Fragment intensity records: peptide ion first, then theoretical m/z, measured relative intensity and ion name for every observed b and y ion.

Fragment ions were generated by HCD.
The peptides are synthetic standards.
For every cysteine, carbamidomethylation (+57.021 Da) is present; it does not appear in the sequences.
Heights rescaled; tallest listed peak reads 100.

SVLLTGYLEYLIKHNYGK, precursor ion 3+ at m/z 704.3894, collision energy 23
187.108/47.0[b2] 300.192/40.0[b3] 413.276/12.0[b4]
514.324/7.0[b5] 568.317/1.0[y9++] 618.299/2.0[y5]
632.838/2.0[y10++] 689.380/3.0[y11++] 746.394/2.0[y6]
770.912/6.0[y12++] 799.422/43.0[y13++] 849.946/89.0[y14++]
906.488/61.0[y15++] 954.517/7.0[b16++] 963.030/100.0[y16++]

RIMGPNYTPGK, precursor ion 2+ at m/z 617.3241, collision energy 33
147.113/23.0[y1] 204.134/29.0[y2] 270.192/3.0[b2]
301.187/100.0[y3] 335.179/2.0[b6++] 401.233/5.0[b3]
402.235/9.0[y4] 416.710/5.0[b7++] 458.254/9.0[b4]
467.234/4.0[b8++] 669.350/39.0[b6] 832.413/23.0[b7]
833.415/7.0[y8] 933.461/65.0[b8] 1087.535/8.0[b10]

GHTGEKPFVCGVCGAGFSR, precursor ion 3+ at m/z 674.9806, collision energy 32
175.119/11.0[y1] 195.088/100.0[b2] 262.151/7.0[y2]
296.135/22.0[b3] 354.177/3.0[b7++] 377.669/11.0[y7++]
427.711/6.0[b8++] 466.241/18.0[y4] 477.246/9.0[b9++]
482.199/8.0[b5] 535.729/9.0[y10++] 537.278/12.0[y5]
557.261/6.0[b10++] 585.772/12.0[b11++] 594.299/50.0[y6]
610.294/10.0[b6] 635.306/6.0[b12++] 707.324/10.0[y13++]
754.330/93.0[y7] 771.371/8.0[y14++] 853.398/14.0[y8]
854.416/9.0[b8] 864.403/21.0[y16++] 910.420/57.0[y9]
914.927/29.0[y17++] 953.484/8.0[b9] 1070.451/59.0[y10]
1113.515/5.0[b10] 1169.519/15.0[y11] 1170.536/11.0[b11]
1269.604/3.0[b12] 1316.587/5.0[y12] 1413.640/31.0[y13]

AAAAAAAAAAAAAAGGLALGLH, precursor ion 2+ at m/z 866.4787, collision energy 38
143.081/14.0[b2] 156.077/53.0[y1] 214.119/53.0[b3]
269.161/10.0[y2] 285.156/72.0[b4] 326.182/34.0[y3]
356.193/96.0[b5] 427.230/100.0[b6] 439.266/27.0[y4]
498.267/79.0[b7] 510.303/21.0[y5] 569.304/58.0[b8]
623.388/5.0[y6] 640.341/33.0[b9] 680.409/8.0[y7]
711.378/17.0[b10] 737.430/17.0[y8] 782.416/7.0[b11]
808.468/12.0[y9] 853.453/3.0[b12] 879.505/10.0[y10]
950.542/10.0[y11] 1021.579/10.0[y12] 1092.616/9.0[y13]
1163.653/6.0[y14] 1234.690/6.0[y15] 1305.727/4.0[y16]
1376.765/2.0[y17]

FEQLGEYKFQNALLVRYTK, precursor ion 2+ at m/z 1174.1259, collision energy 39
147.113/7.0[y1] 248.160/6.0[y2] 277.118/85.0[b2]
405.177/97.0[b3] 518.261/11.0[b4] 567.325/31.0[y4]
575.282/6.0[b5] 666.393/28.0[y5] 704.325/8.0[b6]
740.935/6.0[y12++] 779.477/34.0[y6] 892.561/27.0[y7]
963.599/31.0[y8] 1077.641/55.0[y9] 1205.700/50.0[y10]
1352.769/100.0[y11] 1480.863/41.0[y12] 1643.927/37.0[y13]
1772.969/6.0[y14] 1829.991/35.0[y15]

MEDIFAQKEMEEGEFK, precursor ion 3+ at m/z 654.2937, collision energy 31
147.113/26.0[y1] 261.090/60.0[b2] 294.181/57.0[y2]
376.117/81.0[b3] 423.224/2.0[y3] 480.245/29.0[y4]
489.201/6.0[b4] 563.758/16.0[y9++] 609.288/23.0[y5]
627.787/10.0[y10++] 636.270/2.0[b5] 663.306/37.0[y11++]
707.307/2.0[b6] 736.840/100.0[y12++] 738.330/23.0[y6]
793.382/32.0[y13++] 850.895/100.0[y14++] 869.371/42.0[y7]
915.417/66.0[y15++] 963.460/2.0[b8] 998.414/60.0[y8]
1092.503/6.0[b9] 1126.509/44.0[y9] 1254.567/15.0[y10]
1325.604/18.0[y11] 1472.673/6.0[y12]